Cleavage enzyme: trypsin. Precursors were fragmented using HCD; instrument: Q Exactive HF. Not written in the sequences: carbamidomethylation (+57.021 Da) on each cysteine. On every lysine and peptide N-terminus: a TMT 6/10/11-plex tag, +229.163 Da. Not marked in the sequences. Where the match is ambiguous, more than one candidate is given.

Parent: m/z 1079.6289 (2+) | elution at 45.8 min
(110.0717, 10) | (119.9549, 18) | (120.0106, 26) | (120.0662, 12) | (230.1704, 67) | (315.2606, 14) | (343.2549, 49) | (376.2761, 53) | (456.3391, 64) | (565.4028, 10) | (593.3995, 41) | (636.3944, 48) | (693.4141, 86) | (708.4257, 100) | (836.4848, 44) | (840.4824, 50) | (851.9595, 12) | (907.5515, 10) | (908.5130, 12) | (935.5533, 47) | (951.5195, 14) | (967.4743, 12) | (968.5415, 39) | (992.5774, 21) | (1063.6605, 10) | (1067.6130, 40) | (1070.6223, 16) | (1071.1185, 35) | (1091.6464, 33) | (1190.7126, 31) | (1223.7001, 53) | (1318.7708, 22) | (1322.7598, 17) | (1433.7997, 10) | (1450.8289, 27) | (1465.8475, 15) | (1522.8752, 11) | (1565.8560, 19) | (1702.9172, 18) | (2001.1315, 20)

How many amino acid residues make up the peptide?
A total of 15 residues.

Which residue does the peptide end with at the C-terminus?
Lysine, symbol K.

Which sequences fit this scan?
LLHDQVGVVQFGPYK [very high, 99%]

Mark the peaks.
ion	m/z
immonium H	110.0717
tag ion	230.1704
a1	315.2606
b1	343.2549
y1	376.2761
b2	456.3391
a3	565.4028
b3	593.3995
y3	636.3944
y4	693.4141
b4	708.4257
b5	836.4848
y5	840.4824
y13^2	851.9595
b6	935.5533
y6-NH3	951.5195
y6	968.5415
b7	992.5774
y7	1067.6130
p-H2O^2	1070.6223
p-NH3^2	1071.1185
b8	1091.6464
b9	1190.7126
y9	1223.7001
b10	1318.7708
y10	1322.7598
y11-NH3	1433.7997
y11	1450.8289
b11	1465.8475
y12	1565.8560
y13	1702.9172

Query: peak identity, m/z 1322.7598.
The ion y10 gives the peak at m/z 1322.7598; it corresponds to the last 10 residues (VGVVQFGPYK), charge 1+.

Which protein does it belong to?
Coatomer subunit alpha (Copa, G3V6T1), residues 945 to 959.

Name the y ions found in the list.
y1, y3, y4, y5, y6, y7, y9, y10, y11, y12 and y13.

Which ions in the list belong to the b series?
b1, b2, b3, b4, b5, b6, b7, b8, b9, b10 and b11.